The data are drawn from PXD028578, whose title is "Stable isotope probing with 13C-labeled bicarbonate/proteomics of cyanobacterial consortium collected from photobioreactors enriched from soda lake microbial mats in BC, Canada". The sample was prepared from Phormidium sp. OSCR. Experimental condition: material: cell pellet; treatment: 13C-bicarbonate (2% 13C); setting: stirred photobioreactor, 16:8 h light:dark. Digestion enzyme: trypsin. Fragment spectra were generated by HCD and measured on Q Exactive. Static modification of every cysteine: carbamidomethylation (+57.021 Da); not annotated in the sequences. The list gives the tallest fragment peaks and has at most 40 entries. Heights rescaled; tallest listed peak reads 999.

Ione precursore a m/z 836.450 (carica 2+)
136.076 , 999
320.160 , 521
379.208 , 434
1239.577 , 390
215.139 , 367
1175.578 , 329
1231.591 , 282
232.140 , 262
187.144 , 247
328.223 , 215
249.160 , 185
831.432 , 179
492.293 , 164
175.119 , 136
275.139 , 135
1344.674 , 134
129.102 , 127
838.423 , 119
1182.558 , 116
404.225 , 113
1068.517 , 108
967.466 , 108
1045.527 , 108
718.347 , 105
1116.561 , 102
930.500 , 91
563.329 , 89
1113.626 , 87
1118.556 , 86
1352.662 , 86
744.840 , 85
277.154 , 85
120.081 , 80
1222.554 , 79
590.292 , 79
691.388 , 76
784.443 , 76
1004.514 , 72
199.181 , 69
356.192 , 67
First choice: TLLIDADVLQADAGTR
Certainty: almost certain
Modified residues: none
Calculated mass: 1670.8839 Da
Backbone bonds with an ion: 11 of 15
Order taken from the database: T1-L2, A11-D12, A13-T15
Peak identities: y1 = 175.119 | a2 = 187.144 | b2 = 215.139 | b3 = 328.223 | y4 = 404.225 | y6 = 590.292 | y7 = 718.347 | y8 = 831.432 | y9 = 930.500 | y10 = 1045.527 | y11 = 1116.561 | y12 = 1231.591 | y13 = 1344.674